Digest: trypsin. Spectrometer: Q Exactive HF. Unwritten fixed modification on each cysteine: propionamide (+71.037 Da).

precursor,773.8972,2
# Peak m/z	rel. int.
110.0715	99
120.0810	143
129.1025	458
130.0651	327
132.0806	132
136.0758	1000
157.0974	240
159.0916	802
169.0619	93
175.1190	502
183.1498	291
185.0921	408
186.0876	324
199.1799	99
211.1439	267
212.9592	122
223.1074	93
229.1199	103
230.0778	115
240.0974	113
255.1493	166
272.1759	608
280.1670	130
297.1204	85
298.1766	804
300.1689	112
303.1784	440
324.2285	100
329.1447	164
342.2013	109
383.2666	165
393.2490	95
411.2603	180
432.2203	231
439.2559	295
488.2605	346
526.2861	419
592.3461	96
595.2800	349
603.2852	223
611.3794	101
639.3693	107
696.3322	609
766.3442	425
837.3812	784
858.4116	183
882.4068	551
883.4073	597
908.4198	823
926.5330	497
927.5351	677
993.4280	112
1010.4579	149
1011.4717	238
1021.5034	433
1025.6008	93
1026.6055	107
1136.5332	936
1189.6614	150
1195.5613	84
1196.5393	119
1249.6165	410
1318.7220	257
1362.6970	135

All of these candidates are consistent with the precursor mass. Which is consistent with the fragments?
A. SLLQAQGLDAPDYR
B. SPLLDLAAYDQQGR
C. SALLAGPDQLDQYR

B

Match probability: 99%
Fragment matches: Y immonium = 136.0758, a2 = 157.0974, y1 = 175.1190, internal PL-CO = 183.1498, b2 = 185.0921, internal QG = 186.0876, internal PL = 211.1439, internal LD = 229.1199, b3-H2O = 280.1670, b3 = 298.1766, internal PLL = 324.2285, internal LLD = 342.2013, a4 = 383.2666, b4-H2O = 393.2490, b4 = 411.2603, internal PLLD = 439.2559, y4 = 488.2605, b5 = 526.2861, y5 = 603.2852, a6 = 611.3794, b6 = 639.3693, y6 = 766.3442, y7 = 837.3812, y8 = 908.4198, y9 = 1021.5034, y10 = 1136.5332, y11 = 1249.6165, y12 = 1362.6970
Looks chimeric with: WINDVEDSYGQQWTYEQR (3+), giving b2 = 300.1689, y2 = 303.1784, y3 = 432.2203, y4 = 595.2800, y5 = 696.3322, y6 = 882.4068